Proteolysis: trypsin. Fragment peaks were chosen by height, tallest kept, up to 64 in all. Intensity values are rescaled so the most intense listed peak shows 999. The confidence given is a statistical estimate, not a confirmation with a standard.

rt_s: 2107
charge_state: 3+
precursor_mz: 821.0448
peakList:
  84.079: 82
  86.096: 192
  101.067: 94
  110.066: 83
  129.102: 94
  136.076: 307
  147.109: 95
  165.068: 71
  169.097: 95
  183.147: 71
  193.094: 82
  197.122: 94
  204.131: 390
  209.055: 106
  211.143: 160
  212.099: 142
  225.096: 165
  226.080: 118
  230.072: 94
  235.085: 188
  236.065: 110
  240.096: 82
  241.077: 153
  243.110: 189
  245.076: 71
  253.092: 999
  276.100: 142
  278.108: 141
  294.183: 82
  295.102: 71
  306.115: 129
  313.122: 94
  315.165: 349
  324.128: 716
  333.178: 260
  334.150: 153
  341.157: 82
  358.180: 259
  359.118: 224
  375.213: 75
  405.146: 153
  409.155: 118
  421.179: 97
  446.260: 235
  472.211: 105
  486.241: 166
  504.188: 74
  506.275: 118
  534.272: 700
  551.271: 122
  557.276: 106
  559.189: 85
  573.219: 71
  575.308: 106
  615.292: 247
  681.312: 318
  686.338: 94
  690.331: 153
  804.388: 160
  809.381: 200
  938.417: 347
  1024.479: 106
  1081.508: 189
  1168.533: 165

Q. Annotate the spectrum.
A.
84.079,imm K-NH3
86.096,imm L/I
129.102,y1-H2O
136.076,imm Y
147.109,y1
169.097,internal AP
183.147,internal PL-CO
204.131,y2
211.143,internal PL
225.096,a2
235.085,b2-H2O
243.110,internal NQ
245.076,internal DE
253.092,b2
276.100,internal M(+15.99)Q
306.115,b3-H2O
315.165,y3-H2O
324.128,b3
333.178,y3
341.157,b6^2
358.180,internal PLM(+15.99)
359.118,internal NDE
405.146,internal M(+15.99)QE
421.179,b4
446.260,y4
472.211,internal NDEI
486.241,internal PLM(+15.99)Q
506.275,a5
534.272,b5
557.276,y5-H2O
575.308,y5
615.292,internal PLM(+15.99)QE
681.312,b6
690.331,y6
804.388,y7
809.381,b7
938.417,b8
1024.479,y9
1081.508,y10
1168.533,y11

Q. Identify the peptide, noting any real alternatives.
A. DHAPLM(+15.99)QEINQSGGYNDEIEGK 0.99

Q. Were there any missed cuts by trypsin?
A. Missed cleavages: none.

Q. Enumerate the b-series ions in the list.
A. b2, b3, b4, b5, b6, b7 and b8.

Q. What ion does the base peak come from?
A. Identity of m/z 253.092: b2 - the first 2 residues (DH), charge 1+.